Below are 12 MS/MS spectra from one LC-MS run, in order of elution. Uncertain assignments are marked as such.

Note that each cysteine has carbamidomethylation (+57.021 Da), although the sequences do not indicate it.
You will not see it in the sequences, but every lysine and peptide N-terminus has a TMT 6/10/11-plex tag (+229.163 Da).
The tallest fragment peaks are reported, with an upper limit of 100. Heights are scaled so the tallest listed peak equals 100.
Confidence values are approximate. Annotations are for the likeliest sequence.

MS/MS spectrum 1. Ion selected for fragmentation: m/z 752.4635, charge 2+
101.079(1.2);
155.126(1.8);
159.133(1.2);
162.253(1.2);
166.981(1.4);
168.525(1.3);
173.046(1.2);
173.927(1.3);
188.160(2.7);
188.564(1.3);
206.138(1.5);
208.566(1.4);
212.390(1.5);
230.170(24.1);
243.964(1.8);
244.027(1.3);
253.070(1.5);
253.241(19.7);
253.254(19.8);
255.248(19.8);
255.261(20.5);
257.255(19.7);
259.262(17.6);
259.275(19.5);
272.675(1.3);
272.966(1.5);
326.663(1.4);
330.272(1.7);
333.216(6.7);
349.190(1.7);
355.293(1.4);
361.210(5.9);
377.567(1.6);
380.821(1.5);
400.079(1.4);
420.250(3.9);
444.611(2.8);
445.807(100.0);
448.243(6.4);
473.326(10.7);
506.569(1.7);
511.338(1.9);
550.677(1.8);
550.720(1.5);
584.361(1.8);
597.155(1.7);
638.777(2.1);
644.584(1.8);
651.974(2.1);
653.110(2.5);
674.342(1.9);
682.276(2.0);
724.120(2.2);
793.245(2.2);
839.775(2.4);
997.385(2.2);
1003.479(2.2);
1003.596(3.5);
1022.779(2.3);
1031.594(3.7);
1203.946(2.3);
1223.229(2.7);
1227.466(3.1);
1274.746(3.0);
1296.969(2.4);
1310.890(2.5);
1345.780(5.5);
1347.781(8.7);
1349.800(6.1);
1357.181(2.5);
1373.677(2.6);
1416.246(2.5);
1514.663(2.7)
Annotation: y2 +PK (473.33) | b1 +M (361.21) | b2 +S (448.24) | b4 +PE (674.34) | b5 +K (1031.59) | a1 (333.22) | a2 (420.25) | a5 (1003.60) | intact tag (230.17)
Putative peptide: MSPEKPK (0.90)
Modifications: only the fixed ones | Theoretical neutral mass: 1502.9099 Da | Precursor mass error: +1.7 ppm | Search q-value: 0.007 | Observed mass: 1502.912 Da

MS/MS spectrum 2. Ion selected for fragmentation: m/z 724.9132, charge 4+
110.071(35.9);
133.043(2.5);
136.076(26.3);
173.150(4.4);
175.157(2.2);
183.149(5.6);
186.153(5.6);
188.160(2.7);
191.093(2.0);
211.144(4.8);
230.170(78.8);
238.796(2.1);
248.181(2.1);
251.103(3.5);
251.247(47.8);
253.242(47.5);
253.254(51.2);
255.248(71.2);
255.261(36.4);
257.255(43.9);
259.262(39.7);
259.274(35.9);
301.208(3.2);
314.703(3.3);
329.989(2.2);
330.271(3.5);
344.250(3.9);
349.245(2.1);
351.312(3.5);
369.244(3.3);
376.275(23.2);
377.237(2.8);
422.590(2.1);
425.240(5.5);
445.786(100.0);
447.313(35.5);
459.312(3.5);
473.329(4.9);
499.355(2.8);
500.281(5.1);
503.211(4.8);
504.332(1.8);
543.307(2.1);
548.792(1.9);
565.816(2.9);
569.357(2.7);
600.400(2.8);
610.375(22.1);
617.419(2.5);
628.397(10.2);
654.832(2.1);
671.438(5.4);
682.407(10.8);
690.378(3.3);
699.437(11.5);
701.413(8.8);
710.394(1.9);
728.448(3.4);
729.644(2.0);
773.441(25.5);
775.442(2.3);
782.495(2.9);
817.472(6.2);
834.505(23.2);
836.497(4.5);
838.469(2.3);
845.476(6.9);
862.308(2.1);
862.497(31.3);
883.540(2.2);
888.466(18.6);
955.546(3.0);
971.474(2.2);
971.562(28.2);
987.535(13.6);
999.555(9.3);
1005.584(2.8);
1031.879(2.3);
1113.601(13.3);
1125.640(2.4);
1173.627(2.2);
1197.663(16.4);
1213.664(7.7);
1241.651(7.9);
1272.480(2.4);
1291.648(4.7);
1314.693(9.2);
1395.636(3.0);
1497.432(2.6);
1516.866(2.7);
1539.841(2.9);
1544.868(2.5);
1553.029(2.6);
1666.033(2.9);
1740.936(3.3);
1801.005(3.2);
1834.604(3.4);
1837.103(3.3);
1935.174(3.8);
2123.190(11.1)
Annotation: y1 +K (376.28) | y2 +A (447.31) | y3 +Y (610.38) | y4 +Y (773.44) | y5 +D (888.47) | y6 +V (987.54) | y8 +PL (1197.66) | b2 +RL (499.36) | b3 +E (628.40) | b3(2+) (314.70) | b4 +A (699.44) | b5 +Y (862.50) | b6 +H (999.56) | b6(2+) (500.28) | b7 +N (1113.60) | b8 +Q (1241.65) | b12(2+) (955.55) | b4-NH3 (682.41) | b5-NH3 (845.48) | b7-NH3(2+) (548.79) | a3 (600.40) | a4 (671.44) | a5 (834.51) | a6 (971.56) | a8 (1213.66) | internal PLVD (425.24) | internal NQTK (701.41) | imm. H (110.07) | imm. Y (136.08) | intact tag (230.17)
Putative peptide: RLEAYHNQTKPLVDYYAK (0.99)
Modifications: only the fixed ones | Theoretical neutral mass: 2895.6215 Da | Precursor mass error: +0.7 ppm | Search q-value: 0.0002 | Source protein: Adenylate kinase (MGAL_10B014075, A0A8B6GKD6) | Organism: Mytilus galloprovincialis | Observed mass: 2895.624 Da

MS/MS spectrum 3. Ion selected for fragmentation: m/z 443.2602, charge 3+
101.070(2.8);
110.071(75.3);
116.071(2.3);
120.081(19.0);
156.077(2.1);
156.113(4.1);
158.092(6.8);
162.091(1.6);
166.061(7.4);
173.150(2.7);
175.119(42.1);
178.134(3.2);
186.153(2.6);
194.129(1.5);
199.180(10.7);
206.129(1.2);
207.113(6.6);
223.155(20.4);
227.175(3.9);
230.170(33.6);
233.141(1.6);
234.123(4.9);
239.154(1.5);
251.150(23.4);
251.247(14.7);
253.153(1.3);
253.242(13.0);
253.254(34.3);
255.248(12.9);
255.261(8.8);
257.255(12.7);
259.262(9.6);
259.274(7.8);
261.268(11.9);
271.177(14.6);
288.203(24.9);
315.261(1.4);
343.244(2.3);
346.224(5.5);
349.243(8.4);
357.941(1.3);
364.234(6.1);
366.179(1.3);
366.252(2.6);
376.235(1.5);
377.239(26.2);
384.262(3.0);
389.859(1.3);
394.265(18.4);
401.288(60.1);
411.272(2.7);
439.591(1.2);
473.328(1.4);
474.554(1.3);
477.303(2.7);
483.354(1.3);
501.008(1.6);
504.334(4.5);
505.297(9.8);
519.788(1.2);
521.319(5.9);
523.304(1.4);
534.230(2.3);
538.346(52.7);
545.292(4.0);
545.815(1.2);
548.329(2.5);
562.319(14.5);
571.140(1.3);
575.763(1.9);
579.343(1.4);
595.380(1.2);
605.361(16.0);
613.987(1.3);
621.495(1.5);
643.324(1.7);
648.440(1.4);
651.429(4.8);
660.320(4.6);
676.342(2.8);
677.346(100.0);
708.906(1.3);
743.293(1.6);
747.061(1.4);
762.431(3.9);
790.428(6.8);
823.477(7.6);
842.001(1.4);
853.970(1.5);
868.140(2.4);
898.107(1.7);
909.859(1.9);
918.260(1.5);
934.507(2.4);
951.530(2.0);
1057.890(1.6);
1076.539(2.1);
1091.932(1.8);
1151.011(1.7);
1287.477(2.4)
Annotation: y1 +R (175.12) | y2 +L (288.20) | y3 +L (401.29) | y4 +H (538.35) | y5 +I (651.43) | y7 +GD (823.48) | y8 +Q (951.53) | b1 +F (377.24) | b2 +Q (505.30) | b3 +G (562.32) | b4 +D (677.35) | b5 +I (790.43) | y1-NH3 (158.09) | y2-NH3 (271.18) | y3-NH3 (384.26) | y4-NH3 (521.32) | y8-NH3 (934.51) | b3-NH3 (545.29) | b4-NH3 (660.32) | a1 (349.24) | a2 (477.30) | a5 (762.43) | internal LL-CO (199.18) | internal IH-CO (223.16) | internal LL (227.18) | internal IH (251.15) | internal IHL (364.23) | internal DIH (366.18) | imm. Q (101.07) | imm. H (110.07) | imm. F (120.08) | intact tag (230.17)
Putative peptide: FQGDIHLLR (0.99)
Modifications: only the fixed ones | Theoretical neutral mass: 1326.7611 Da | Precursor mass error: -1.8 ppm | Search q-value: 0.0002 | Source protein: Uncharacterized protein (MGAL_10B010576, A0A8B6FXI8) | Organism: Mytilus galloprovincialis | Observed mass: 1326.759 Da

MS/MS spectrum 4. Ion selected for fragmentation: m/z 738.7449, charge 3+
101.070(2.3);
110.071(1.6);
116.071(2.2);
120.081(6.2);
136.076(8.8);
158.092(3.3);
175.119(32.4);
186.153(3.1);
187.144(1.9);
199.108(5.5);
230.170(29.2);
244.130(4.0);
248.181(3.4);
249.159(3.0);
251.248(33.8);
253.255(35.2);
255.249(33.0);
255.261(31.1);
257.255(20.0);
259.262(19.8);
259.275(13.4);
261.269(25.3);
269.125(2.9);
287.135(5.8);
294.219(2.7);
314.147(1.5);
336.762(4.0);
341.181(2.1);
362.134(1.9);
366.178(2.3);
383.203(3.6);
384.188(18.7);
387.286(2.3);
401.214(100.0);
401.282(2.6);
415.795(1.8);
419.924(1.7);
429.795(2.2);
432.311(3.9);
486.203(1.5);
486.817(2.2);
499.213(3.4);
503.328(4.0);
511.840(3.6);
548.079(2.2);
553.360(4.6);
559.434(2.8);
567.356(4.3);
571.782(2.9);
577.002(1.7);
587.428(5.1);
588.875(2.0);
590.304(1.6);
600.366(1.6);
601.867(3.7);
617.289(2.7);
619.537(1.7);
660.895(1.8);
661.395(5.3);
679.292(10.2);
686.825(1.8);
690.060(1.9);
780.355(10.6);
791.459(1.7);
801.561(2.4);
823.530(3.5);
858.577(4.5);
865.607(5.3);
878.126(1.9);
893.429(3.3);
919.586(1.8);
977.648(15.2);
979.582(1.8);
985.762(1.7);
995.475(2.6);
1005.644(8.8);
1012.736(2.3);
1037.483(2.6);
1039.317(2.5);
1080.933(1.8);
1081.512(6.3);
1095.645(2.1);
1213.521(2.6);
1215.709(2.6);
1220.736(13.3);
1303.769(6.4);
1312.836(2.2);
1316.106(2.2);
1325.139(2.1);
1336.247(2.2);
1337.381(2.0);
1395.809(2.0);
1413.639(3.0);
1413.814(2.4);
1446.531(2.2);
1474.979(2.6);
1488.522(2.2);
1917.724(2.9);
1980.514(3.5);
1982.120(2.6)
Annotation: y1 +R (175.12) | y3 +PE (401.21) | y5 +TD (617.29) | y6 +Y (780.36) | y7 +L (893.43) | y9 +ST (1081.51) | b1 +K (587.43) | b1(2+) (294.22) | b3 +LT (801.56) | b3(2+) (401.28) | b4 +G (858.58) | b4(2+) (429.80) | b5 +F (1005.64) | b5(2+) (503.33) | b6(2+) +Q (567.36) | b7 +S (1220.74) | b8(2+) +T (661.40) | y1-NH3 (158.09) | y2-NH3 (287.14) | y3-H2O (383.20) | y3-NH3 (384.19) | y4-NH3 (499.21) | b7-H2O(2+) (601.87) | b8-H2O (1303.77) | a1 (559.43) | a5 (977.65) | imm. Q (101.07) | imm. F (120.08) | imm. Y (136.08) | intact tag (230.17)
Putative peptide: KLTGFQSTLYTDPER (0.99)
Modifications: only the fixed ones | Theoretical neutral mass: 2213.2098 Da | Precursor mass error: +1.4 ppm | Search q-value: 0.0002 | Source protein: Protein daughter of sevenless (MGAL_10B027729, A0A8B6BVR3) | Organism: Mytilus galloprovincialis | Observed mass: 2213.213 Da

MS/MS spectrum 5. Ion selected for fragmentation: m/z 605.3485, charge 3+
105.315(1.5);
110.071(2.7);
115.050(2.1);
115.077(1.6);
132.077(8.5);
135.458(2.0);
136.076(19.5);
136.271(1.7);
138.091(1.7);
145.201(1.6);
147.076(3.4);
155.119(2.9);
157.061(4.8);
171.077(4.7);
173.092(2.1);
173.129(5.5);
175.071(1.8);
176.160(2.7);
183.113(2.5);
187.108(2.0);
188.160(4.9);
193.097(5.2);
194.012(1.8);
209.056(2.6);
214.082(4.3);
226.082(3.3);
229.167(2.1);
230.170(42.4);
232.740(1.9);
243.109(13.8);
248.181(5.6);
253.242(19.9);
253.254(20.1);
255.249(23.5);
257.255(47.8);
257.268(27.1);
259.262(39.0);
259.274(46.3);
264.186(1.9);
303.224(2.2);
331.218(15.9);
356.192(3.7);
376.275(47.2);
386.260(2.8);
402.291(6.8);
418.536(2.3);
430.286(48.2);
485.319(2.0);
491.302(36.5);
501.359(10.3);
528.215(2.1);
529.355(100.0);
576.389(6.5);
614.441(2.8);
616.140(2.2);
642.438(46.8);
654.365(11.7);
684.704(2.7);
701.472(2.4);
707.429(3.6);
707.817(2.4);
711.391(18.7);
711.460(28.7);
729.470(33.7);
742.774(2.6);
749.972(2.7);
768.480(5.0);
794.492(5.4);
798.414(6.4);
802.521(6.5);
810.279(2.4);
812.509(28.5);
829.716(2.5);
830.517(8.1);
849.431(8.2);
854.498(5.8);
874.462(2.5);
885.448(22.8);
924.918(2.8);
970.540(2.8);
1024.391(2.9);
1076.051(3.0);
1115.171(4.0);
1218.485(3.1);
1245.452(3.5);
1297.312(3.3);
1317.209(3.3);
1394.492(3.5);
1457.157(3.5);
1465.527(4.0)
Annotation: y1 +K (376.28) | y2 +D (491.30) | y3 +Y (654.37) | y4 +G (711.39) | y5 +S (798.41) | y6 +S (885.45) | b1 +T (331.22) | b2 +V (430.29) | b3 +V (529.36) | b4 +L (642.44) | b5 +S (729.47) | b6 +T (830.52) | b5-H2O (711.46) | b6-H2O (812.51) | a1 (303.22) | a2 (402.29) | a3 (501.36) | a4 (614.44) | a5 (701.47) | a6 (802.52) | internal SS-CO (147.08) | internal SS-H2O (157.06) | internal SS (175.07) | internal VS (187.11) | imm. Y (136.08) | intact tag (230.17)
Putative peptide: TVVLSTVSSGYDK (0.99)
Modifications: only the fixed ones | Theoretical neutral mass: 1813.0239 Da | Precursor mass error: -0.1 ppm | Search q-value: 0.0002 | Observed mass: 1813.024 Da

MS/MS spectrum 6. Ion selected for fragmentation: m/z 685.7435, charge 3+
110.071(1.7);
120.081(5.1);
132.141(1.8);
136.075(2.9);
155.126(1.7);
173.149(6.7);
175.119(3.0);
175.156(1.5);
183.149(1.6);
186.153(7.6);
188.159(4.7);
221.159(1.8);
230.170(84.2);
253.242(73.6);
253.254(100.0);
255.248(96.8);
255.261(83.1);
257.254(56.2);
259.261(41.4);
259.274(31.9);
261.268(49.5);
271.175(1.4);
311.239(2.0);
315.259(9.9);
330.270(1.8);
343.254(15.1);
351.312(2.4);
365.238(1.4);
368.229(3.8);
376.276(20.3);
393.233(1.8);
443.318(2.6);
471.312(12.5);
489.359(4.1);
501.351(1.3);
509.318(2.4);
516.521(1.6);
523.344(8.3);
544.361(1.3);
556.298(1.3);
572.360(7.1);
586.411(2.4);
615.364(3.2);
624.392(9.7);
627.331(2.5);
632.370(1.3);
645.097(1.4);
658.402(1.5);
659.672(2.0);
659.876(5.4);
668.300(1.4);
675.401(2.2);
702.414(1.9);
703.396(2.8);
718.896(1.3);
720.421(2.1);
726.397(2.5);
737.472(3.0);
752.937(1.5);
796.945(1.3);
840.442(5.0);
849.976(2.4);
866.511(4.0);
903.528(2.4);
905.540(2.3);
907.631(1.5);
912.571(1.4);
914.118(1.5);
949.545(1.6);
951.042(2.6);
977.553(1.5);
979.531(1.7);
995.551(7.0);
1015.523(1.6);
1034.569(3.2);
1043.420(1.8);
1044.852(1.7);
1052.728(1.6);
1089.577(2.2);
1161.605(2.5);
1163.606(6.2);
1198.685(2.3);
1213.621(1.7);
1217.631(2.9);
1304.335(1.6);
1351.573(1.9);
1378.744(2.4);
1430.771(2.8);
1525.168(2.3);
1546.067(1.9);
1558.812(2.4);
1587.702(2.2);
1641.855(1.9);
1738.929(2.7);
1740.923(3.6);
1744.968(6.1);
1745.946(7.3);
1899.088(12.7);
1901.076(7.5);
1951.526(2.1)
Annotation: y1 +K (376.28) | y2 +F (523.34) | y3 +T (624.39) | y4 +L (737.47) | y5 +E (866.51) | y6 +E (995.55) | b1 +L (343.25) | b2 +Q (471.31) | b3 +T (572.36) | b4 +M (703.40) | b7(2+) +KEE (659.88) | y6-H2O (977.55) | a1 (315.26) | a2 (443.32) | a3 (544.36) | a4 (675.40) | imm. F (120.08) | intact tag (230.17)
Putative peptide: LQTMKEELTFK (0.90)
Modifications: only the fixed ones | Theoretical neutral mass: 2054.2054 Da | Precursor mass error: +1.6 ppm | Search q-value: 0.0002 | Source protein: Lamin B (MGAL_10B030651, A0A8B6EC67) | Organism: Mytilus galloprovincialis | Observed mass: 2054.209 Da

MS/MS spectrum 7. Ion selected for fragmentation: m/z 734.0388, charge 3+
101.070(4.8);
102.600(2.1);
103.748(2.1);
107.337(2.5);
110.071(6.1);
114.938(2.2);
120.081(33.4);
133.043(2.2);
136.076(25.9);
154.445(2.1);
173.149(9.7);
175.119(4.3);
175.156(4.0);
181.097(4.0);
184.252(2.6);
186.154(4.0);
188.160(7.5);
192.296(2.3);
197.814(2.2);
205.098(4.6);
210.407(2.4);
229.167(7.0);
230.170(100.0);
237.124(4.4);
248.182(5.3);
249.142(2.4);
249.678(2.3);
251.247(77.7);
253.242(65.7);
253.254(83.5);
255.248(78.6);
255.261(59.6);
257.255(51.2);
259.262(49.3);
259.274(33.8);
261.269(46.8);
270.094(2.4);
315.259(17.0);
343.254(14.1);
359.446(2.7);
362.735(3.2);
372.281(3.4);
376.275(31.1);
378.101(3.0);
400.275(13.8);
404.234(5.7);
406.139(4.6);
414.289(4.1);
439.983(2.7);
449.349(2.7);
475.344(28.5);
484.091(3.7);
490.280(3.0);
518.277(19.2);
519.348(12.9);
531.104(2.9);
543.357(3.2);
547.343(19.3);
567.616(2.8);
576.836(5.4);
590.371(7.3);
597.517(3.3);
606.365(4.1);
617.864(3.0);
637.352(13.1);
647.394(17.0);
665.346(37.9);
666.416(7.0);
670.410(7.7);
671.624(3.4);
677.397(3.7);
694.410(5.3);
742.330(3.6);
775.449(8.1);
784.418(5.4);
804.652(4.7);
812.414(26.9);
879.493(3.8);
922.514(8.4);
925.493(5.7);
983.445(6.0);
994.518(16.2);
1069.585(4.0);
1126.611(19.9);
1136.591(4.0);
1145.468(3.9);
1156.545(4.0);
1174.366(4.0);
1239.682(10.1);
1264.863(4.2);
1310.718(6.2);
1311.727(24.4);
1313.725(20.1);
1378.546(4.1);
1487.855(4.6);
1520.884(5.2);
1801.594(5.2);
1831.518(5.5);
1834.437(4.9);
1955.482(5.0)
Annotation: y1 +K (376.28) | y3 +TE (606.37) | y4 +A (677.40) | b2 +SS (404.23) | b3 +N (518.28) | b4 +F (665.35) | b5 +F (812.41) | b6 +L (925.49) | y8-H2O (1156.55) | a3 (490.28) | a4 (637.35) | a5 (784.42) | imm. F (120.08) | imm. C(cam) (133.04) | imm. Y (136.08) | intact tag (230.17)
Putative peptide: SSNFFLTYSCSATEK (0.90)
Modifications: only the fixed ones | Theoretical neutral mass: 2199.0924 Da | Precursor mass error: +1.0 ppm | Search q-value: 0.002 | Source protein: Uncharacterized protein (MGAL_10B086024, A0A8B6DCX7) | Organism: Mytilus galloprovincialis | Observed mass: 2199.095 Da

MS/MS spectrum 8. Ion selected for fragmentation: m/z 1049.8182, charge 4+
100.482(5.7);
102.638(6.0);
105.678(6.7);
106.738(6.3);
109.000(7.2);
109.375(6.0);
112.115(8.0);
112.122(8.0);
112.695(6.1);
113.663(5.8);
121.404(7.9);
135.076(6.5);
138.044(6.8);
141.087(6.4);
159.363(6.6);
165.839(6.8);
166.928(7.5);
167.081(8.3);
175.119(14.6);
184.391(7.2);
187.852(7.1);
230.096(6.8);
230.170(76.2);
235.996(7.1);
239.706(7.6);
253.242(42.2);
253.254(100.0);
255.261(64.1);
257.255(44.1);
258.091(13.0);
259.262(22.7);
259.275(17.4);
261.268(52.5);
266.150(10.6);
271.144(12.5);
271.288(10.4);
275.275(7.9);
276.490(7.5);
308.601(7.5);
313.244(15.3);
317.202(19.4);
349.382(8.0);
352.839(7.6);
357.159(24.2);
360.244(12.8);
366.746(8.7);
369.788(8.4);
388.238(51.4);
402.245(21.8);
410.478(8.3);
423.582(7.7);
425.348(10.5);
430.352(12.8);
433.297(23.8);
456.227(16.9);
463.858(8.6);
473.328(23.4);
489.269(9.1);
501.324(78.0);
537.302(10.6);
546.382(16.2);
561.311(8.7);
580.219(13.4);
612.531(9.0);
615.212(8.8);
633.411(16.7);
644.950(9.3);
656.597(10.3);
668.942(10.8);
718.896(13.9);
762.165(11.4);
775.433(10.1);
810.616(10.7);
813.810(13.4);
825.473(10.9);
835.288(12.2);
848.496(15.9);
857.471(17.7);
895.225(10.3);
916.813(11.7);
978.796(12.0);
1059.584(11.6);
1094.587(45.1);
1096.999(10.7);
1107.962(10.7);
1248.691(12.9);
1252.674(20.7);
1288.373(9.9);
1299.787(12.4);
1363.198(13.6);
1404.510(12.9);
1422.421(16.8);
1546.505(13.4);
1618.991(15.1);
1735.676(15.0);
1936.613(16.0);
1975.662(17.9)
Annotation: y1 +R (175.12) | y3 +VQ (402.25) | y10 (1094.59) | b1 +S (317.20) | b2 +A (388.24) | b3 +I (501.32) | b6 +PCV (857.47) | a2 (360.24) | a3 (473.33) | intact tag (230.17)
Putative peptide: SAIPCVVPDPENKPTSFDQFGKPGVINPDVQR (0.60)
Observed mass: 4195.244 Da

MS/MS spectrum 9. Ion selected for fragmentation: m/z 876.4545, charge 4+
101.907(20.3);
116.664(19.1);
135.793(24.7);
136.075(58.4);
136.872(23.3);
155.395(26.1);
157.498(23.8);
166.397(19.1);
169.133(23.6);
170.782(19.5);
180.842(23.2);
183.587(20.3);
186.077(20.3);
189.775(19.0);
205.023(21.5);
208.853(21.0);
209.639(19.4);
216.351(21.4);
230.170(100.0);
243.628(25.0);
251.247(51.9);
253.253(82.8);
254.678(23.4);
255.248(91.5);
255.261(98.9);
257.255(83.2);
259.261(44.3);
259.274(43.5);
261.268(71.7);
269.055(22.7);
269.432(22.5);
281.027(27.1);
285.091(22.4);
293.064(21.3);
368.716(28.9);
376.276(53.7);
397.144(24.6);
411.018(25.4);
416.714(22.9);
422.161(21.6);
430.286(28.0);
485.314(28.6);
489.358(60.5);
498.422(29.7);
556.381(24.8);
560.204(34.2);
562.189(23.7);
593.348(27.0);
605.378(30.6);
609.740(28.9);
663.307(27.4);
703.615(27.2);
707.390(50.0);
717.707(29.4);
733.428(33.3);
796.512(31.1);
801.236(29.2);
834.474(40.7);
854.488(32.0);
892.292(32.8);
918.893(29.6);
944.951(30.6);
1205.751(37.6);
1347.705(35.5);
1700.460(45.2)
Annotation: y1 +K (376.28) | y2 +L (489.36) | y4 +ED (733.43) | y5 +T (834.47) | b2 +SL (430.29) | b3 +Y (593.35) | b4 +N (707.39) | imm. Y (136.08) | intact tag (230.17)
Putative peptide: SLYNVNTLTGRPWWTAEETGYTEDLK (0.90)
Modifications: only the fixed ones | Theoretical neutral mass: 3501.7822 Da | Precursor mass error: +1.9 ppm | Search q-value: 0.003 | Source protein: Aspartate beta-hydroxylase (MGAL_10B069018, A0A8B6BDF7) | Organism: Mytilus galloprovincialis | Observed mass: 3501.789 Da

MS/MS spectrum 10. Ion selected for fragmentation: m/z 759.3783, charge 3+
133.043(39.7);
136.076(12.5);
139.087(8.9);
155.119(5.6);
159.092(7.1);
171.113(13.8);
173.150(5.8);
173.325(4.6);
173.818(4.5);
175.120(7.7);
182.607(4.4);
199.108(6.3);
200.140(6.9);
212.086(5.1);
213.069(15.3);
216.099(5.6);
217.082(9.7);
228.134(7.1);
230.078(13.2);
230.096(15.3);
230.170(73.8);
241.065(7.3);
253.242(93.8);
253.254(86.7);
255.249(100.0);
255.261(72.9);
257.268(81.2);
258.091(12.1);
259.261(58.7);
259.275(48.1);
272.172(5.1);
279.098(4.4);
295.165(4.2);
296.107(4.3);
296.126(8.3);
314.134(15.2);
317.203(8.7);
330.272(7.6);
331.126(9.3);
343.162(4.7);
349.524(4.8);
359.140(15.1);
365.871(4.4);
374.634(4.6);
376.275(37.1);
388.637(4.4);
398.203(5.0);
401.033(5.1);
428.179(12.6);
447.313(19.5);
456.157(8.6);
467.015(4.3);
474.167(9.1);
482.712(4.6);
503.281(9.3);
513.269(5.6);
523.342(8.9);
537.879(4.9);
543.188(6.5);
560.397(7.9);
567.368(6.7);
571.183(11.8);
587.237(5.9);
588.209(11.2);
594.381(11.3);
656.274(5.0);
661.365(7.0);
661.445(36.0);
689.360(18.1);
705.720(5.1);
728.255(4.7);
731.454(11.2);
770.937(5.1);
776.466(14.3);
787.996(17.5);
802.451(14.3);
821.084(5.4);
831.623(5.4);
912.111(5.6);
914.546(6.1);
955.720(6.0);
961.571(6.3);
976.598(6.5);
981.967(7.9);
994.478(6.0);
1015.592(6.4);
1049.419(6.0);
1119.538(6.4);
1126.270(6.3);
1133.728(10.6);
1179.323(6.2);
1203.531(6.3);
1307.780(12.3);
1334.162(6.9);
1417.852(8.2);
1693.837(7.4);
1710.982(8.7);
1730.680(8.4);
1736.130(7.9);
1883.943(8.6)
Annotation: y1 +K (376.28) | y2 +F (523.34) | y3 +A (594.38) | b1 +S (317.20) | b2 +W (503.28) | b3 +W (689.36) | b4 +L (802.45) | a3 (661.37) | imm. C(cam) (133.04) | imm. Y (136.08) | imm. W (159.09) | intact tag (230.17)
Putative peptide: SWWLYDAENQCAFK (0.90)
Modifications: only the fixed ones | Theoretical neutral mass: 2275.1138 Da | Precursor mass error: -0.3 ppm | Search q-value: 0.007 | Source protein: Large ribosomal subunit protein uL13m (MGAL_10B000101, A0A8B6GDZ9) | Organism: Mytilus galloprovincialis | Observed mass: 2275.113 Da

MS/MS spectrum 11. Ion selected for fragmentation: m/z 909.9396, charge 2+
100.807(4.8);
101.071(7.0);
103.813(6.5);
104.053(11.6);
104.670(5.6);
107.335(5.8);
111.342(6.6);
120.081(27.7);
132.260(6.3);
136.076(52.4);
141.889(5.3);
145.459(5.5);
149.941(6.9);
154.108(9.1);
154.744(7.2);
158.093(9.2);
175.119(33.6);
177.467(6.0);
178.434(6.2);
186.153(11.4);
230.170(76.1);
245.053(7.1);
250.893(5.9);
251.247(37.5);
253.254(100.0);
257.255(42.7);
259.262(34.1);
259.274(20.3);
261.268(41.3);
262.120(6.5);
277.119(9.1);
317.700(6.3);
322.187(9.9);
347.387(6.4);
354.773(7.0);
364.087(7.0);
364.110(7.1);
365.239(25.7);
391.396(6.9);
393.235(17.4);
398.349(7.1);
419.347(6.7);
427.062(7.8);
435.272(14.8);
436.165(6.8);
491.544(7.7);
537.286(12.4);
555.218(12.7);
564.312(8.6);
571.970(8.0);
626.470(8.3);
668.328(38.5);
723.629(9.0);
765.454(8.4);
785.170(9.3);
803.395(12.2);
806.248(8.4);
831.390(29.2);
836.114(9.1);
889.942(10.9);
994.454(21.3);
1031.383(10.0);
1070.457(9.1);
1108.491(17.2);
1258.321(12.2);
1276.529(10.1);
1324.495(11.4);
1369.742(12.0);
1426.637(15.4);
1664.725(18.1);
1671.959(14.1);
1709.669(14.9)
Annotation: y1 +R (175.12) | y2 +F (322.19) | y3 +L (435.27) | y4 +E (564.31) | y11 (1426.64) | b1 +Y (393.24) | b3 +SG (537.29) | b4 +M (668.33) | b5 +Y (831.39) | b6 +Y (994.45) | b7 +N (1108.49) | y1-NH3 (158.09) | a1 (365.24) | a5 (803.40) | imm. M (104.05) | imm. F (120.08) | imm. Y (136.08) | intact tag (230.17)
Putative peptide: YSGMYYNFELFR (0.99)
Modifications: only the fixed ones | Theoretical neutral mass: 1817.8650 Da | Precursor mass error: -0.2 ppm | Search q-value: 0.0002 | Source protein: Eukaryotic translation initiation factor 3 subunit B (MGAL_10B008945, A0A8B6GEQ8) | Organism: Mytilus galloprovincialis | Observed mass: 1817.865 Da

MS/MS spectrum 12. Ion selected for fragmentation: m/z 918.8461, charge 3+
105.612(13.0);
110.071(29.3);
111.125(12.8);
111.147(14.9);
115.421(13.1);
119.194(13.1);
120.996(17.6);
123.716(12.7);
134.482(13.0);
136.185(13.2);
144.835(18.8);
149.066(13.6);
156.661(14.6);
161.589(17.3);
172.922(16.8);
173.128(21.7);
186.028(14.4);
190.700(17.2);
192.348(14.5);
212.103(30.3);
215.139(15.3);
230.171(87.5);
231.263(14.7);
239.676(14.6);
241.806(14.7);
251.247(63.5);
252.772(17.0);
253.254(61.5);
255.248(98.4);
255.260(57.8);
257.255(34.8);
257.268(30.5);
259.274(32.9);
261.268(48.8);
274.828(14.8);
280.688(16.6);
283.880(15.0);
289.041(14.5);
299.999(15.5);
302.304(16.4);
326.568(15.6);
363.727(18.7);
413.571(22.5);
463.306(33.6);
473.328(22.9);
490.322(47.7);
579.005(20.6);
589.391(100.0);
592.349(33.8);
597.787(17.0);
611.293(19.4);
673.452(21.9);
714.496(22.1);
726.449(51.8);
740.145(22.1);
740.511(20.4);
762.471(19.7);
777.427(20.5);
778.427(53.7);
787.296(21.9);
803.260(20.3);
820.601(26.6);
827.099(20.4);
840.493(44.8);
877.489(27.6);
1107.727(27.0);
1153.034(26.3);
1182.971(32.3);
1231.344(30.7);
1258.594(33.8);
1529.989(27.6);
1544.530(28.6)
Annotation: y2 +SK (463.31) | y3 +E (592.35) | y4 +W (778.43) | y5 +V (877.49) | b2 +FL (490.32) | b3 +V (589.39) | b4 +H (726.45) | b4(2+) (363.73) | b5 +N (840.49) | imm. H (110.07) | intact tag (230.17)
Putative peptide: FLVHNPNLQTLELEVWESK (0.90)
Modifications: only the fixed ones | Theoretical neutral mass: 2753.5158 Da | Precursor mass error: +0.2 ppm | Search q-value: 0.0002 | Observed mass: 2753.516 Da

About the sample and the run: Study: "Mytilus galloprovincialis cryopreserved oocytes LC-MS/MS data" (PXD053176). Sample origin: Mytilus galloprovincialis. Sample conditions: material: oocytes; multiplexed conditions: seawater control, DMSO 1.5 M, ethylene glycol 1.5 M, each cryoprotectant with flash freezing or monitored slow freezing; fraction: 6. Proteolysis was carried out with trypsin. The spectra were recorded on LTQ Orbitrap Elite.